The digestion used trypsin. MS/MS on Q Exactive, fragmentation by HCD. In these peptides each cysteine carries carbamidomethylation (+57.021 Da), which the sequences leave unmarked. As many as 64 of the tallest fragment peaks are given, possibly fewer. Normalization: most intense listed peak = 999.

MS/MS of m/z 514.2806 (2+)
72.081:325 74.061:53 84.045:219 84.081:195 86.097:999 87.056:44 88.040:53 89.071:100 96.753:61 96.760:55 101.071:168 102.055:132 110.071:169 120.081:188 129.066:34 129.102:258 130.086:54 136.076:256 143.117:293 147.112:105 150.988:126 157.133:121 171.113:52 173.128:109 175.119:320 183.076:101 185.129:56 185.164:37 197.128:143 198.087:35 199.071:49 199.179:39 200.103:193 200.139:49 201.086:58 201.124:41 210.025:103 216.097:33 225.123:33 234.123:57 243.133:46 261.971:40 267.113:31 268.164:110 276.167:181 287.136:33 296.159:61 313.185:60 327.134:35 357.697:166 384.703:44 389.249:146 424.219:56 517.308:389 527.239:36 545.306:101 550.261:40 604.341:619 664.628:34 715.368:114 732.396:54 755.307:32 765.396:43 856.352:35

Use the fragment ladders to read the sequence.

For precursor m/z 514.2806 and charge 2+: neutral mass 1026.547 Da.

y series read C-terminus first; origin at water plus a proton (19.018):
y1 175.119: +156.101 = R
y2 276.167: +101.048 = T
y3 389.249: +113.082 = L/I
y? 517.308: +128.059 = a gap consistent with Q, or A + G
y? 604.341: +87.033 = S
y? 732.396: +128.055 = Q
From the last y ion to the whole peptide (MH+): 295.16 = a stretch of undetermined residues

Series: b; read from: N-terminus; start: a proton (1.007):
b? 225.123: +224.116 = a stretch of undetermined residues
b? 296.159: +71.036 = A
b? 424.219: +128.060 = Q

So far the sequence reads [224.116 Da]AQS[128.059 Da]LTR, with masses in place of the unread parts. Read L as L or I.

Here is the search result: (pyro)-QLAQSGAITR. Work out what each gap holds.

Gap 224.116 -> (pyro)-QL (224.116)
Gap 128.059 -> GA (128.059)
The whole peptide comes to 1026.546 Da, against 1026.547 measured.

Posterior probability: 99%
Ion assignments: imm T at 74.061, a(1) at 84.045, imm L/I at 86.097, imm Q at 101.071, internal GA at 129.066, internal LA-CO at 157.133, y(1) at 175.119, internal LA at 185.129, a(2) at 197.128, internal QS-H2O at 198.087, internal AQ at 200.103, internal QS at 216.097, b(2) at 225.123, a(3) at 268.164, y(2) at 276.167, internal AQS at 287.136, b(3) at 296.159, internal LAQ at 313.185, y(7)-H2O(2+) at 357.697, y(3) at 389.249, b(4) at 424.219, y(5) at 517.308, b(6)-H2O at 550.261, y(6) at 604.341, y(7)-NH3 at 715.368, y(7) at 732.396